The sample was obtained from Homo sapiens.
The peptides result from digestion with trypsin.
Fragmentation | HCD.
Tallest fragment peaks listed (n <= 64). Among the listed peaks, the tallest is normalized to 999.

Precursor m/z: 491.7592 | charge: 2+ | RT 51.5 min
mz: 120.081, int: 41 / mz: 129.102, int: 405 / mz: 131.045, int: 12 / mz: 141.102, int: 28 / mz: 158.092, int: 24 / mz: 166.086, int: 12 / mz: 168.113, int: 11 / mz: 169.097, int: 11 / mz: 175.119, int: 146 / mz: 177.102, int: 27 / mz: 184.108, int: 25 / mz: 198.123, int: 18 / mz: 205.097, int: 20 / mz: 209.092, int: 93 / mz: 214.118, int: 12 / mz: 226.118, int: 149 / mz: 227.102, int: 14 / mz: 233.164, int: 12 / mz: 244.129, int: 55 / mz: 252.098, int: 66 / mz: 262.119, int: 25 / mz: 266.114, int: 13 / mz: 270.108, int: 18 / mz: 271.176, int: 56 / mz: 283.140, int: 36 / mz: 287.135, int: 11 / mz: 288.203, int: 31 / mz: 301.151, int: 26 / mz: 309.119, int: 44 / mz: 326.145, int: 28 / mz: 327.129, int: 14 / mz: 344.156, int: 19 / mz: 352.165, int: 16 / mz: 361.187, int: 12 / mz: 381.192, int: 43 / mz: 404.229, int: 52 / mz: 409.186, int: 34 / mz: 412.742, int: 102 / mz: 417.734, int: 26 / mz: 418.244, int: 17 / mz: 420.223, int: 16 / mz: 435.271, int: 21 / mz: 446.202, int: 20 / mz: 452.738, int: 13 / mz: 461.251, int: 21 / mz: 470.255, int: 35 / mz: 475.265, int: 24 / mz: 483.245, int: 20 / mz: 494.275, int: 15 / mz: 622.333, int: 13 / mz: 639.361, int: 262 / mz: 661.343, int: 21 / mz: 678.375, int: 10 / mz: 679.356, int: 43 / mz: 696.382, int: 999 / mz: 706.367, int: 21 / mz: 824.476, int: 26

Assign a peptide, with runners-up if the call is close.
[Carbamyl]-DKGFGFIR (0.99)

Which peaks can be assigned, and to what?
imm F	120.081
a1	131.045
y1-NH3	158.092
y1	175.119
GF-CO internal	177.102
GF internal	205.097
GFG internal	262.119
b5-NH3++	266.114
b2-NH3	270.108
y2-NH3	271.176
b2	287.135
y2	288.203
b3-H2O	326.145
b3-NH3	327.129
b3	344.156
FGF internal	352.165
y7-NH3++	404.229
GFGF internal	409.186
y7++	412.742
y3-NH3	418.244
y3	435.271
y4-NH3	475.265
precursor-NH3++	483.245
y5-NH3	622.333
y5	639.361
y6-NH3	679.356
y6	696.382
y7	824.476

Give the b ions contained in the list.
b2 and b3.

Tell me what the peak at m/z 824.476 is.
Peak m/z 824.476 -> y7: the last 7 residues (KGFGFIR), charge 1+.

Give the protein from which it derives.
Non-POU domain-containing octamer-binding protein (NONO, Q15233), residues 108 to 115.